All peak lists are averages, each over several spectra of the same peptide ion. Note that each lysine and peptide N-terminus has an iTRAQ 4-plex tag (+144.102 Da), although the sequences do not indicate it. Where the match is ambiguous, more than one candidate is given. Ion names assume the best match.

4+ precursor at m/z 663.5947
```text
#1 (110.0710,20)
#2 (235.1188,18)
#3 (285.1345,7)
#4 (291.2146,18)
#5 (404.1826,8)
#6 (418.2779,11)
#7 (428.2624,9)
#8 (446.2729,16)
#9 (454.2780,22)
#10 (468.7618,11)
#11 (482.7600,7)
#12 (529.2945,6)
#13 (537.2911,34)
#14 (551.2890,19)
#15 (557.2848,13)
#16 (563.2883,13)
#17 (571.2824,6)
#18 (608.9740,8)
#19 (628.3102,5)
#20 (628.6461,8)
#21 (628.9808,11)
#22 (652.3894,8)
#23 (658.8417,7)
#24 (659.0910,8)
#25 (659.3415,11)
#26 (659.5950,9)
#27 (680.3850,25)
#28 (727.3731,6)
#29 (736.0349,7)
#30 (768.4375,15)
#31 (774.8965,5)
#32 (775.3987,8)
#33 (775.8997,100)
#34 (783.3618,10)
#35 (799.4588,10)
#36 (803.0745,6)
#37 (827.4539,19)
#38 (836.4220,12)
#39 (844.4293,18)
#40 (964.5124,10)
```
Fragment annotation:
immonium H	110.0710
int. PH	235.1188
int. HF	285.1345
y1	291.2146
a3	418.2779
b3-H2O	428.2624
b3	446.2729
y2	454.2780
b7²⁺	482.7600
b8²⁺	551.2890
y13³⁺	563.2883
int. PETSR	571.2824
y14³⁺	608.9740
b15³⁺	628.6461
b15³⁺ M+1	628.9808
a5	652.3894
precursor-H2O⁴⁺	659.0910
precursor-NH3⁴⁺	659.3415
precursor-NH3⁴⁺ M+1	659.5950
b5	680.3850
y11²⁺	727.3731
y17³⁺	736.0349
y5	768.4375
y12²⁺	775.8997
a6	799.4588
b6	827.4539
b13²⁺	836.4220
y13²⁺	844.4293
b7	964.5124
Peptide: TSLPHFHHPETSRPDSNIYK, almost certain, 99%
Chemical formula: C113[13C]6H179N33[15N]2O34
Monoisotopic mass: 2650.3496 Da
Share of listed intensity explained: 80%
Cleavages seen: 10 of 19

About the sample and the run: Sample: Plasmodium falciparum. The experiment used HCD for fragmentation.